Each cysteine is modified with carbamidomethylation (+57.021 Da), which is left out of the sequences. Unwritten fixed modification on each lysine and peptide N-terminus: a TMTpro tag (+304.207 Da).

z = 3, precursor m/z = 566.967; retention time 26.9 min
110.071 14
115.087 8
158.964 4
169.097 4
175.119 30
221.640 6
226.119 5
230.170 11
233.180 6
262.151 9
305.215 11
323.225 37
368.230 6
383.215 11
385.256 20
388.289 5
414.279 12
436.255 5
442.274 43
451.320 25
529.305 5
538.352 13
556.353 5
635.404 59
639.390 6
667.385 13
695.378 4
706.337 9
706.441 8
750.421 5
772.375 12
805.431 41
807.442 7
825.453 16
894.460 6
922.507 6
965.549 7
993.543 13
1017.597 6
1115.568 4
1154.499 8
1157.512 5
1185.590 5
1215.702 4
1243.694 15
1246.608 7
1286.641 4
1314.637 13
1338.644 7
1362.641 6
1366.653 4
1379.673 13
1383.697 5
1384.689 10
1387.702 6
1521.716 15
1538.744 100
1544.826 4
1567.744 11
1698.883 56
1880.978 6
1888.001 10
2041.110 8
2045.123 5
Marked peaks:
175.12: y1+ +R
385.26: y3+ +PL
805.43: y7+
436.26: b1+ +M
894.46: b5+
1185.59: b8+ +PGH
1314.64: b9+ +E
368.23: y3-NH3+
1115.57: y10-NH3+
1246.61: y11-NH3+
1286.64: a9+
1698.88: precursor+
110.07: immonium H
305.22: intact tag
Assignment: MMNGRPGHEPLR
How sure: 0.99
Mods: only the fixed ones
Intensity explained: 26%
Cleavages seen: 5 of 11
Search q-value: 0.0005
Protein: NADH dehydrogenase [ubiquinone] 1 subunit C2 (Ndufc2, A6I691)
Location: 1-12
Organism: Rattus norvegicus
Observed mass: 1697.879 Da
Order not shown by the fragments: M2-R5, P6-H8, P10-L11

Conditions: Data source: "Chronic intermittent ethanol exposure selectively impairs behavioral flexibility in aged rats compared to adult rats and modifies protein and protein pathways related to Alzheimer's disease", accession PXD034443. The sample is from Rattus norvegicus. Experimental condition: material: hippocampus; time: aged (70 weeks old at start); tmt mix: ethanol gavage and water gavage rats; fraction: 4. Cleaved with trypsin. MS used: Q Exactive HF.